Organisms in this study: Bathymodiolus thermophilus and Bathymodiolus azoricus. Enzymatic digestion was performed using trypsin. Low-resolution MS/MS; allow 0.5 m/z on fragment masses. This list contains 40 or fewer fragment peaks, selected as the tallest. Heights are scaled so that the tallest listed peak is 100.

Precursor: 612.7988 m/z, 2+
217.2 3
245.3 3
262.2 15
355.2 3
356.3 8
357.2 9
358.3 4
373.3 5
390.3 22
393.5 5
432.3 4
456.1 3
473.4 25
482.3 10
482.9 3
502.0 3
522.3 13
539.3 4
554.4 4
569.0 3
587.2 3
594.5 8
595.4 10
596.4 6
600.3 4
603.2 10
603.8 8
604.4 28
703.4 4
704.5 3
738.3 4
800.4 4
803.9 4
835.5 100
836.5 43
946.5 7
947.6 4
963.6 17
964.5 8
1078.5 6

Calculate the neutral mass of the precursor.
1223.583 Da = 2 × (m/z − 1.00728).

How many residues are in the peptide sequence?
Peptide length = 10 residues.

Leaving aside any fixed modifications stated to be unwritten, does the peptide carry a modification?
No, none.

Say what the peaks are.
245.3 [b2-NH3], 262.2 [b2], 373.3 [b3-NH3], 390.3 [b3], 393.5 [y3], 473.4 [y8-H2O(2+)], 482.3 [y8(2+)], 522.3 [y4], 539.3 [y9(2+)], 603.8 [parent-H2O(2+)], 703.4 [b6], 738.3 [y6], 835.5 [y7], 836.5 [y7 isotope], 946.5 [y8-NH3], 947.6 [y8-NH3 isotope], 963.6 [y8], 964.5 [y8 isotope], 1078.5 [b9]

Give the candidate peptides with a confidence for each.
- FNQPTDEFVK, probability 99%